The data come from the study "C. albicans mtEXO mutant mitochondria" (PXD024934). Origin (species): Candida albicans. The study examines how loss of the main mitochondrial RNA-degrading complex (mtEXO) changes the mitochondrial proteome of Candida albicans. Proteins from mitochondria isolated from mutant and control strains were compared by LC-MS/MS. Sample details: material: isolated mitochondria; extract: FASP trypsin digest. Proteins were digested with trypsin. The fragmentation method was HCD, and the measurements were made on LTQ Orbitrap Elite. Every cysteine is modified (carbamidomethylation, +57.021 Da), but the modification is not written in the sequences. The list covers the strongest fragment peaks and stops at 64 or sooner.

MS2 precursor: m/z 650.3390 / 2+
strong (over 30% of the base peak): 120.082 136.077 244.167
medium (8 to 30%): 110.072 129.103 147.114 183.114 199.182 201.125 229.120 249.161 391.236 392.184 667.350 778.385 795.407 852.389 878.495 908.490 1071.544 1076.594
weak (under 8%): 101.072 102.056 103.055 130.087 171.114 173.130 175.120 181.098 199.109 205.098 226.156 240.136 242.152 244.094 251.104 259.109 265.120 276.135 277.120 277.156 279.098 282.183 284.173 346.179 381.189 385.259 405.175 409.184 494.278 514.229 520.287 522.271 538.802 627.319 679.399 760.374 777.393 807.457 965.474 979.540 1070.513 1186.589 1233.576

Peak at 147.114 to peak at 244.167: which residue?
With a residue mass of 97.053, proline (P) matches the gap of 97.053.

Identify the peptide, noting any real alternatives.
IDYLQFEFPK (prob. 99%)

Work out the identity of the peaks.
* 101.07 = imm. Q
* 102.06 = imm. E
* 120.08 = imm. F
* 129.10 = y1-H2O
* 130.09 = y1-NH3
* 136.08 = imm. Y
* 147.11 = y1
* 201.13 = a2
* 226.16 = y2-H2O
* 229.12 = b2
* 242.15 = int. LQ
* 244.17 = y2
* 249.16 = int. YL-CO
* 251.10 = int. DY-CO
* 259.11 = int. FE-H2O
* 276.14 = int. QF
* 277.12 = int. FE
* 277.16 = int. YL
* 279.10 = int. DY
* 391.24 = y3
* 392.18 = b3
* 667.35 = y5
* 777.39 = y6-H2O
* 778.39 = y6-NH3
* 795.41 = y6
* 908.49 = y7
* 1186.59 = y9
Apparently also in the isolation window: VGDHITGGDIFGSIYENSLLDDHK [z=4] - y2 284.17, b4 409.18, y4 514.23, b5 522.27, b9 852.39, b10 965.47, y9 1070.51, y10 1233.58